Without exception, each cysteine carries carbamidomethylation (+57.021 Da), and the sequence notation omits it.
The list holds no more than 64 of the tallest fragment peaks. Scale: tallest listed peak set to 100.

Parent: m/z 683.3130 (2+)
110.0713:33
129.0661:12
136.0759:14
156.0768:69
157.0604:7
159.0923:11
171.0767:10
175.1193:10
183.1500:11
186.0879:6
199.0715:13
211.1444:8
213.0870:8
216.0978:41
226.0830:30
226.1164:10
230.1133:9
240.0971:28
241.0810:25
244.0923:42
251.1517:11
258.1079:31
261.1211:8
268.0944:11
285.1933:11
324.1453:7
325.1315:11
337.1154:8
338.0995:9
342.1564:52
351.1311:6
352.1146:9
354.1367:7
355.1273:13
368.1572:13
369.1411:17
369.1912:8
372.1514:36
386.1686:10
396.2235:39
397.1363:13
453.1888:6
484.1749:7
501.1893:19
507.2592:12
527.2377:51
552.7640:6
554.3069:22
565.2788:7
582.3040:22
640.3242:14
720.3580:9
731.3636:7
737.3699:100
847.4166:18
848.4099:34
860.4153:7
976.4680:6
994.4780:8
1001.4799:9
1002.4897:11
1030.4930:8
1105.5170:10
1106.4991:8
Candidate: NEQEQPLGQWH
Assignment confidence: confident, 99%
Other possibilities: none
Mods: none; Chemical formula: C59H84N18O20; Calculated mass: 1364.6109 Da; Precursor error: +0.4 ppm; Cleavages seen: 8 of 10; Protein: Sulfhydryl oxidase 1 (QSOX1, O00391); Residues: 631-641; Precursor neutral mass: 1364.611 Da; Order taken from the database: N1-E2, G8-Q9
Labelled peaks: 156.0768 (y_1), 342.1564 (y_2), 527.2377 (y_4), 640.3242 (y_5), 737.3699 (y_6), 369.1912 (y_6^2), 994.4780 (y_8), 244.0923 (b_2), 372.1514 (b_3), 501.1893 (b_4), 324.1453 (y_2-18), 453.1888 (y_3-17), 720.3580 (y_6-17), 848.4099 (y_7-17), 976.4680 (y_8-18), 1105.5170 (y_9-17), 552.7640 (y_9-18^2), 226.0830 (b_2-18), 354.1367 (b_3-18), 355.1273 (b_3-17), 484.1749 (b_4-17), 216.0978 (a_2), 183.1500 (internal PL-28), 186.0879 (internal GQ), 211.1444 (internal PL), 226.1164 (internal QP), 230.1133 (internal EQ-28), 240.0971 (internal EQ-18), 258.1079 (internal EQ), 368.1572 (internal QEQ-18), 386.1686 (internal QEQ), 396.2235 (internal QPLG), 582.3040 (internal PLGQW), 110.0713 (imm. H), 159.0923 (imm. W)

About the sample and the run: In terms of species, the sample is from Homo sapiens. Conditions of this sample: material: urine; method: Orbitrap Exploris 480, FAIMS 3 compensation voltages, 180 min gradient. The protease here was trypsin. How were the ions fragmented? By HCD.